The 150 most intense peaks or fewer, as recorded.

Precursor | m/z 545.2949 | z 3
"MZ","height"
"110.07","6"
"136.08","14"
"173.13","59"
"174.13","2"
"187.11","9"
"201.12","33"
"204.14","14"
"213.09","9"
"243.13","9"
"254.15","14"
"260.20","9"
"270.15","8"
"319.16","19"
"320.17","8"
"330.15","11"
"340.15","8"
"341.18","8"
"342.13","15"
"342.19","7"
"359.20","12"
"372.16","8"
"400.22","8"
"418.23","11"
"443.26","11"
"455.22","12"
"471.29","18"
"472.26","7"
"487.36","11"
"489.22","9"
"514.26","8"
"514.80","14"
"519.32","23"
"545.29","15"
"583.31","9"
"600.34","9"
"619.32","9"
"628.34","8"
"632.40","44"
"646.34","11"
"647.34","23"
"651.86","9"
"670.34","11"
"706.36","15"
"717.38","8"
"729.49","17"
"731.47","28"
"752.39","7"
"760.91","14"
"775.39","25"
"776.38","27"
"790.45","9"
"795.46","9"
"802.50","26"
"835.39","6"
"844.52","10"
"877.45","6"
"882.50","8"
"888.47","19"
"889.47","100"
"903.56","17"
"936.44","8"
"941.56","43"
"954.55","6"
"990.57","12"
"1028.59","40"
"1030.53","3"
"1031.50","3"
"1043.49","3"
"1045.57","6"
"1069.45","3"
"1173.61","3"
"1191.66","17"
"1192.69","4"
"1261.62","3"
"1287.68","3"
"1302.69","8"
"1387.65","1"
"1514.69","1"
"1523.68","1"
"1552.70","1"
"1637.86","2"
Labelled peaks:
136.08: imm(Y)
173.13: a2
174.13: a2 13C
201.12: b2
260.20: y2
342.13: internal PDE
471.29: y8²⁺
487.36: y4
514.80: y9²⁺
583.31: internal PDEIK
651.86: y11-NH3²⁺
717.38: y12²⁺
729.49: y6
752.39: y13-NH3²⁺
760.91: y13²⁺
844.52: y7
941.56: y8
1028.59: y9
1191.66: y10
1302.69: y11-NH3
Interpretation: ISNQYSPDEIKVIK
Match confidence: very high
Alternative assignments: n/a
PTMs: none | Elemental formula: C73H120N18O24 | Bond coverage: 9 of 13 | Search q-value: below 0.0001 | Order not fixed by the main ion series: N3-Q4, E9-I10, K11-V12, I13-K14

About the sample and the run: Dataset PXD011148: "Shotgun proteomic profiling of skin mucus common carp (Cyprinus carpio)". The biological material was derived from Cyprinus carpio. Recorded for this sample: material: skin mucus; treatment: non-exposed control; group: non-exposed control. Proteins were cut into peptides with trypsin. Instrument = TripleTOF 5600.